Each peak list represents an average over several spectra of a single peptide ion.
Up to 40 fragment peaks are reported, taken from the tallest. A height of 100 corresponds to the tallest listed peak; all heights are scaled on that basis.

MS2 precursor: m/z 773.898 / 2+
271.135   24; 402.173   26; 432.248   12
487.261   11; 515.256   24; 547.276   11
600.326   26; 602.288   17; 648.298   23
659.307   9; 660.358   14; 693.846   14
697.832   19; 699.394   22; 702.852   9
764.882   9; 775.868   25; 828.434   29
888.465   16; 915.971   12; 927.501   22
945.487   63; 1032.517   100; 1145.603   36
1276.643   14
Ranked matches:
1) AAQMLSGIDLDSGIR (99%)
Calculated mass: 1545.7821 Da; Share of listed intensity explained: 70%; Order not shown by the fragments: I8-D9, S12-R15
Ion assignments: 271.135 = b3, 402.173 = b4, 432.248 = y4, 487.261 = a5, 515.256 = b5, 547.276 = y5, 602.288 = b6, 659.307 = b7, 660.358 = y6, 693.846 = y13-H2O 2+, 702.852 = y13 2+, 764.882 = p-H2O 2+, 888.465 = y8, 945.487 = y9, 1032.517 = y10, 1145.603 = y11, 1276.643 = y12

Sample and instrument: organism=Zea mays. Dissociation method: CID.